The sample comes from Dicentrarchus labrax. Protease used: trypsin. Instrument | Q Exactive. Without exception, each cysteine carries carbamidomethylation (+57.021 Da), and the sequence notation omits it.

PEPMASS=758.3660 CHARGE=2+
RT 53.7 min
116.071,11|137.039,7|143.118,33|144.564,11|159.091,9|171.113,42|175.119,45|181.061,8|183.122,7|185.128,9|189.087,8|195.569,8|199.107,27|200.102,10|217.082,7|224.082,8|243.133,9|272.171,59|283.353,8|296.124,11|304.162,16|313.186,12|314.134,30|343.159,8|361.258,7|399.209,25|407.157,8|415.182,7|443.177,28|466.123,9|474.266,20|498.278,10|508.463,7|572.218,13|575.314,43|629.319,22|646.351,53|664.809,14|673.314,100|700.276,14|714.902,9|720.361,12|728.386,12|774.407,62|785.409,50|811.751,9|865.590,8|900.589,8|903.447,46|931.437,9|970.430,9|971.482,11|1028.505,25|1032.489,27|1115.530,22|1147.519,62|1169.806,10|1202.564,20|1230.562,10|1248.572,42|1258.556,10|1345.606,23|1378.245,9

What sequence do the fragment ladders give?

Precursor record: m/z 758.3660 | charge 2+ | neutral mass 1514.717 Da.

Here is the y series, read from the C-terminus and starting from water plus a proton (19.018):
y1 175.119: +156.101 = R
y2 304.162: +129.043 = E
y4 474.266: +170.104 = possibly A + V, or G + L/I (order not shown)
y5 575.314: +101.048 = T
y6 646.351: +71.037 = A
y7 774.407: +128.056 = Q
y8 903.447: +129.040 = E
y9 1032.489: +129.042 = E
y10 1147.519: +115.030 = D
y11 1248.572: +101.053 = T
y12 1345.606: +97.034 = P
MH+ exceeds the last y ion by 170.12, corresponding to possibly A + V, or G + L/I (order not shown)

From these steps alone: <170.12>PTDEEQAT<170.104>ER.

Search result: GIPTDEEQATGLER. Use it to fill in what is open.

The gap of 170.12 is GI, calculated 170.106.
The gap of 170.104 is GL, calculated 170.106.
Whole peptide: calculated 1514.721 Da, measured 1514.717.

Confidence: very strong, 99%
Fragment assignments:
y1: 175.12
y2: 304.16
y4: 474.27
y5: 575.31
y6: 646.35
y7: 774.41
y8: 903.45
y9: 1032.49
y10: 1147.52
y11: 1248.57
y12: 1345.61
y12^2+: 673.31
b2: 171.11
y6-NH3: 629.32
y11-H2O: 1230.56
y12-NH3^2+: 664.81
a2: 143.12
int. TD-CO: 189.09
int. PT: 199.11
int. QA: 200.10
int. TD: 217.08
int. LE: 243.13
int. PTD-H2O: 296.12
int. PTD: 314.13
int. PTDE: 443.18
int. PTDEE: 572.22
int. PTDEEQ: 700.28
Likely co-fragmented peptide: LAQSSGWGVMVSHR, charge 2, m/z 757.88; its peaks: b2 185.13, b3 313.19, y3 399.21, y4 498.28, y6 728.39, y7 785.41, y8 971.48, y9 1028.51, y11 1202.56